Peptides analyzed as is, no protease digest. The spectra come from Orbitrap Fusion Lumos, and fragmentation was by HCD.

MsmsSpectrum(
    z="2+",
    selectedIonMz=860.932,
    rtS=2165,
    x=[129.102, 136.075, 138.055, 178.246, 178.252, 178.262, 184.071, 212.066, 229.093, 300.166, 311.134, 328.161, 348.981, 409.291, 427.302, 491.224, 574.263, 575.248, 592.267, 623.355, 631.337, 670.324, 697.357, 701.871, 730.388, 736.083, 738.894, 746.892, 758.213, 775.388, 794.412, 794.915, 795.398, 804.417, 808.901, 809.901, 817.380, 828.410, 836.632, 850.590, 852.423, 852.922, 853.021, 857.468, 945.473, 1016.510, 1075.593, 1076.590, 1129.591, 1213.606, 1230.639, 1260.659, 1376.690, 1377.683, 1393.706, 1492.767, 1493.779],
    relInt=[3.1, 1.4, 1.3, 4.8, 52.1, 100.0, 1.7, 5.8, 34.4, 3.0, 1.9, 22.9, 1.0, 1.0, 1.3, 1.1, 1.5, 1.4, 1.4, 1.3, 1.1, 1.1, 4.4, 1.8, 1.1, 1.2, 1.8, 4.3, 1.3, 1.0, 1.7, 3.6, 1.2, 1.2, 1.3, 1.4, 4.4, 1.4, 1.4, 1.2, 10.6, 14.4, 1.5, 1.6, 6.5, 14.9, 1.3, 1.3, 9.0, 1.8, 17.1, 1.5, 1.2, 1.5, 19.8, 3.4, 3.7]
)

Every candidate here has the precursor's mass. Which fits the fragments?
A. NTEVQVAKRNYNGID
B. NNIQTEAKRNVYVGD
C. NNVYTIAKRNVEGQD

Best fit: C

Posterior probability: 99%
Ion assignments: y7 (817.380); y8 (945.473); y9 (1016.510); y10 (1129.591); y11 (1230.639); y12 (1393.706); y12(2+) (697.357); y13 (1492.767); y13(2+) (746.892); b2 (229.093); b3 (328.161); b4 (491.224); b5 (592.267); b12(2+) (701.871); b13(2+) (730.388); b14(2+) (794.412); y11-NH3 (1213.606); y12-NH3 (1376.690); y14-NH3(2+) (795.398); b2-NH3 (212.066); b3-NH3 (311.134); b5-H2O (574.263); b5-NH3 (575.248); a3 (300.166); precursor-NH3(2+) (852.423); imm. Y (136.075); precursor-NH3(2+) isotope (852.922); y12-NH3 isotope (1377.683); y13 isotope (1493.779)